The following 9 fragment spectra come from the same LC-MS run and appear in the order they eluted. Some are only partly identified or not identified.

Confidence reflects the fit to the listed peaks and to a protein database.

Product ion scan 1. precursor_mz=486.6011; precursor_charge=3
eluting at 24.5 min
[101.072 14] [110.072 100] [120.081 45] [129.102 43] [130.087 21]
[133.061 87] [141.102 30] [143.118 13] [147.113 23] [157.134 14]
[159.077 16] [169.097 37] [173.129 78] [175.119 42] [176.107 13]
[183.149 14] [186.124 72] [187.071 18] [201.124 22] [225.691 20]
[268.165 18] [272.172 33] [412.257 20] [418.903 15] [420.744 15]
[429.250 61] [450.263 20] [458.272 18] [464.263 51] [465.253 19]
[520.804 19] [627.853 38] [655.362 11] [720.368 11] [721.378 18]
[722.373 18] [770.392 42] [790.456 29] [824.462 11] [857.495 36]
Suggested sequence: TVK(+57.02)VPAHHLVDAN
Estimated confidence: 0.30
Other candidates: TVKVPAH(+57.02)HLVDAN, probability 0.20; (+57.02)-TVKVPAHHLVDAN, probability 0.20
The fragments leave the site open.
Assigned peaks, taking the likeliest candidate: 110.07 is immonium H | 133.06 is y1 | 173.13 is a2 | 187.07 is y2-17 | 201.12 is b2 | 268.17 is internal VPA | 464.26 is b8^2+ | 520.80 is b9^2+ | 627.85 is b11^2+ | 790.46 is b7

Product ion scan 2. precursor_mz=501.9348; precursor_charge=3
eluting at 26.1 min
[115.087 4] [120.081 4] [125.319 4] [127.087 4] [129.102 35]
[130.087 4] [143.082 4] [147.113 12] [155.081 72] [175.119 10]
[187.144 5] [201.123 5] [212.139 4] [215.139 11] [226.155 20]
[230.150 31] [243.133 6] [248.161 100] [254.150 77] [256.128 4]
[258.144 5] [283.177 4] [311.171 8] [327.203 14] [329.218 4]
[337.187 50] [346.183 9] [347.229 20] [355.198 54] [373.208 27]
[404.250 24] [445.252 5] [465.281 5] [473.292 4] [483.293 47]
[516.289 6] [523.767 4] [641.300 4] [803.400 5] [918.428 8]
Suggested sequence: IETLKDGTEAVGNR via the M+1 peak
Estimated confidence: 0.90
Assigned peaks: 175.12 is y1 | 215.14 is a2 | 243.13 is b2 | 346.18 is y3 | 445.25 is y4 | 516.29 is y5 | 523.77 is y10^2+ | 803.40 is y8 | 918.43 is y9

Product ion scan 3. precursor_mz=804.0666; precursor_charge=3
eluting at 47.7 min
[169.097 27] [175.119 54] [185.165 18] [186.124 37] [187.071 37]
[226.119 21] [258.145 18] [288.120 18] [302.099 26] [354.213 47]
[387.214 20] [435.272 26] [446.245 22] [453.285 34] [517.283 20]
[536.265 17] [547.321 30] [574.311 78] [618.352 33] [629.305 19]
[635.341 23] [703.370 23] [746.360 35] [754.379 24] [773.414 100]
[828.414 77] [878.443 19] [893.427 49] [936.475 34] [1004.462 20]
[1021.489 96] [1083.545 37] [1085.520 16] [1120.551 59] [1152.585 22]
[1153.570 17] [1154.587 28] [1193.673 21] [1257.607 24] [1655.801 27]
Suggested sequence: DADPAGKVPGLMHVQFGDYHVR via the M+1 peak
Estimated confidence: 0.90
Assigned peaks: 169.10 is internal PA | 175.12 is y1 | 186.12 is internal GK | 187.07 is b2 | 226.12 is internal PAG | 302.10 is b3 | 354.21 is internal PAGK | 453.29 is internal PAGKV | 536.27 is internal PGLMH | 574.31 is y4 | 629.31 is y10^2+ | 703.37 is y19^3+ | 746.36 is y6 | 754.38 is b8 | 828.41 is y14^2+ | 893.43 is y7 | 1004.46 is y8-17 | 1021.49 is y8 | 1120.55 is y9 | 1152.59 is b12 | 1257.61 is y10 | 1655.80 is y14

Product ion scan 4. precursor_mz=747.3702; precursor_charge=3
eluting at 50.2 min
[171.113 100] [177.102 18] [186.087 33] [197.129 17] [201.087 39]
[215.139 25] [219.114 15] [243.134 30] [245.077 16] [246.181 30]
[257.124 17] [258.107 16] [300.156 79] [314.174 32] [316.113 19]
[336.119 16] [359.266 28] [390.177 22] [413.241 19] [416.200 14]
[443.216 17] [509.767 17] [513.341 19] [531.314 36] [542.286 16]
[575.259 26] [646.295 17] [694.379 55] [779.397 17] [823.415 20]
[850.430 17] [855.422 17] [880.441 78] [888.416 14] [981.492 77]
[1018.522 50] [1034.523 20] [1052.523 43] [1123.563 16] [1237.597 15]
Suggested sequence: VAELEAGQGFNAATGEYGDLVK via the M+1 peak
Estimated confidence: 0.99
Assigned peaks: 171.11 is b2 | 186.09 is internal GQ | 201.09 is internal AE | 215.14 is internal EL-28 | 243.13 is internal EL | 246.18 is y2 | 257.12 is internal AGQ | 258.11 is internal EAG | 300.16 is b3 | 314.17 is internal AEL | 336.12 is internal YGD | 359.27 is y3 | 390.18 is internal GQGF | 413.24 is b4 | 443.22 is internal AELE | 531.31 is y5 | 542.29 is b5 | 694.38 is y6 | 823.42 is y7 | 855.42 is b9 | 880.44 is y8 | 981.49 is y9 | 1034.52 is y10-18 | 1052.52 is y10 | 1123.56 is y11 | 1237.60 is y12

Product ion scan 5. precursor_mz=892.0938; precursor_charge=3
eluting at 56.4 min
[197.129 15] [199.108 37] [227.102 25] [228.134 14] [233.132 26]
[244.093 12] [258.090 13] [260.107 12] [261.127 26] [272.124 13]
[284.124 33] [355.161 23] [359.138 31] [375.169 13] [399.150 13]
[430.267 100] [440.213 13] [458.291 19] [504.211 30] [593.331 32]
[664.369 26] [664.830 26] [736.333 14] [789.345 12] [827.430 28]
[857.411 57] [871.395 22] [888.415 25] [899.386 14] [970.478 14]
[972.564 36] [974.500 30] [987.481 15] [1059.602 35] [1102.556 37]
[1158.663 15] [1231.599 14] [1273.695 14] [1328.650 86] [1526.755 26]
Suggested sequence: M(+15.99)LNEIDGVVC(+57.02)PTPEGAFYAYPSVK via the M+1 peak
Estimated confidence: 0.99
Assigned peaks: 197.13 is b2-64 | 199.11 is internal PT | 227.10 is internal PE | 228.13 is internal LN | 233.13 is a2 | 244.09 is internal NE | 258.09 is internal C(+57.02)P | 260.11 is internal VC(+57.02) | 261.13 is b2 | 272.12 is internal DGV | 284.12 is internal PEG | 355.16 is internal PEGA | 359.14 is internal C(+57.02)PT | 375.17 is b3 | 430.27 is y4 | 440.21 is b4-64 | 504.21 is b4 | 593.33 is y5 | 664.37 is y6 | 664.83 is y12^2+ | 789.35 is b7 | 827.43 is y7 | 871.40 is b8-17 | 888.42 is b8 | 974.50 is y8 | 987.48 is b9 | 1102.56 is y10 | 1231.60 is y11 | 1328.65 is y12 | 1526.76 is y14

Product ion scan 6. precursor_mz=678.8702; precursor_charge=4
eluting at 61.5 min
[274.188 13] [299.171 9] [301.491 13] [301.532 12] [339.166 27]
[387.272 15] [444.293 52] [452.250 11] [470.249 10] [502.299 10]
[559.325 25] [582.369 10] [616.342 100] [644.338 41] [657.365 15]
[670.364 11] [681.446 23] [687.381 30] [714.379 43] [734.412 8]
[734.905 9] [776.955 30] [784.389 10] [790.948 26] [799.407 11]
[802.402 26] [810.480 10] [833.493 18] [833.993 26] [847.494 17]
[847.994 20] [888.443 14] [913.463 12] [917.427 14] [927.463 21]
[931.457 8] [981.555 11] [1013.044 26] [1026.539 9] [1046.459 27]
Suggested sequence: SRTGLEWTILRPGILTDDAGN(+0.98)GLVR via the M+1 peak
Estimated confidence: 0.90
Assigned peaks: 274.19 is y2 | 387.27 is y3 | 444.29 is y4 | 559.33 is y5 | 616.34 is y6 | 644.34 is b6 | 657.37 is b11^2+ | 670.36 is y7-17 | 687.38 is y7 | 734.41 is b13^2+ | 784.39 is y8-18 | 790.95 is b14^2+ | 802.40 is y8 | 847.49 is b15^2+ | 847.99 is b15^2+ M+1 | 913.46 is b8-18 | 917.43 is y9 | 931.46 is b8 | 1013.04 is b18^2+ | 1026.54 is b9-18

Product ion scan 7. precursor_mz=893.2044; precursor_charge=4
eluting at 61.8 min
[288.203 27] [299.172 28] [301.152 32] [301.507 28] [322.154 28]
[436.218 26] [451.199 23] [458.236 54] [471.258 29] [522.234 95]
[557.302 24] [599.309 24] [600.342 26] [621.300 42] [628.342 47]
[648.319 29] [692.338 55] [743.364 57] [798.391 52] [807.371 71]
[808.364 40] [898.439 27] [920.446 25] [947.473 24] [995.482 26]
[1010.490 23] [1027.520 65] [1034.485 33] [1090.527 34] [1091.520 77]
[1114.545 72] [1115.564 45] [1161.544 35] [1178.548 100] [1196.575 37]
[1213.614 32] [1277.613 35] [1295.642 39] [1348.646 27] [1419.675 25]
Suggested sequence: AATNLQSHATSNVSNVAQVAALAAVSGNLDAVAEM(+15.99)R via the M+2 peak
Estimated confidence: 0.98
Assigned peaks: 299.17 is internal VAQ | 301.15 is internal SNV | 322.15 is y2 | 451.20 is y3 | 458.24 is y4-64 | 471.26 is b5 | 522.23 is y4 | 557.30 is y5-64 | 599.31 is b6 | 621.30 is y5 | 628.34 is y6-64 | 648.32 is b13^2+ | 692.34 is y6 | 743.36 is y7-64 | 798.39 is b16^2+ | 807.37 is y7 | 920.45 is y8 | 947.47 is b19^2+ | 995.48 is b10 | 1027.52 is y21-18^2+ | 1034.49 is y9 | 1091.52 is y10 | 1114.55 is y11-64 | 1178.55 is y11 | 1196.58 is b12 | 1213.61 is y12-64 | 1277.61 is y12 | 1295.64 is b13 | 1348.65 is y13 | 1419.68 is y14

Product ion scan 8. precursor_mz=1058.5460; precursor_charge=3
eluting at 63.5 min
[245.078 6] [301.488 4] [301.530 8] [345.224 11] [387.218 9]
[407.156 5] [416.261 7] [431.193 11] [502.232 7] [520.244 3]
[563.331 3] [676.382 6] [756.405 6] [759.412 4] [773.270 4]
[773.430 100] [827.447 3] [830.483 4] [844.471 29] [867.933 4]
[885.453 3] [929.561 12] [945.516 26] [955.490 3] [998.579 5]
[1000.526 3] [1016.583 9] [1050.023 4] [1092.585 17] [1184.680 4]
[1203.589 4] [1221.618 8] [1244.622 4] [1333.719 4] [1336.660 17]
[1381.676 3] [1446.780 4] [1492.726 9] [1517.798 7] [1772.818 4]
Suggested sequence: LALQHPGLVSPAFDAYGVDEFTAPPYAAVR via the M+1 peak
Estimated confidence: 0.99
Assigned peaks: 245.08 is internal DE | 345.22 is y3 | 387.22 is y7^2+ | 407.16 is internal DAYG | 416.26 is y4 | 431.19 is internal PAFD | 502.23 is internal PAFDA | 563.33 is b5 | 676.38 is y6 | 756.41 is y7-17 | 759.41 is b15^2+ | 773.43 is y7 | 827.45 is y8-17 | 830.48 is b8 | 844.47 is y8 | 929.56 is b9 | 945.52 is y9 | 998.58 is b10-18 | 1016.58 is b10 | 1092.59 is y10 | 1184.68 is b12 | 1221.62 is y11 | 1336.66 is y12 | 1446.78 is b14 | 1492.73 is y14 | 1517.80 is b15

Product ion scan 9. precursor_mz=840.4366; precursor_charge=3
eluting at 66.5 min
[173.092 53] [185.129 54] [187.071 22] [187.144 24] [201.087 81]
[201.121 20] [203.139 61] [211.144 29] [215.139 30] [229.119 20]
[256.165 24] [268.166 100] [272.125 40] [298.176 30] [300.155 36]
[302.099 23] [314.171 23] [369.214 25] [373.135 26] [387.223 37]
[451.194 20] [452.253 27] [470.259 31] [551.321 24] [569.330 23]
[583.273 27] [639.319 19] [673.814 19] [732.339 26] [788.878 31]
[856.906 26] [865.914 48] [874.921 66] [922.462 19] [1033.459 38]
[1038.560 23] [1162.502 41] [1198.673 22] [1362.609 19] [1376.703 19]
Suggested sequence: ATLTTVEPHSEPIADADLAEALAAL
Estimated confidence: 0.60
Assigned peaks: 173.09 is b2 | 185.13 is y2-18 | 203.14 is y2 | 256.17 is y3-18 | 268.17 is b3-18 | 272.13 is internal AEA | 300.16 is internal IAD | 302.10 is internal DAD | 314.17 is internal LAE | 369.21 is b4-18 | 373.14 is internal ADAD | 387.22 is b4 | 451.19 is internal EPHS | 470.26 is b5-18 | 569.33 is b6-18 | 583.27 is internal PIADAD | 865.91 is b17-18^2+ | 874.92 is b17^2+ | 922.46 is b18-18^2+ | 1376.70 is b13

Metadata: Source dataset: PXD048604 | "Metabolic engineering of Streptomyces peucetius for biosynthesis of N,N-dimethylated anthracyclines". Derived from Streptomyces peucetius subsp. caesius. Enzymatic digestion was performed using trypsin. Spectra were acquired by HCD fragmentation; the instrument was Q Exactive HF.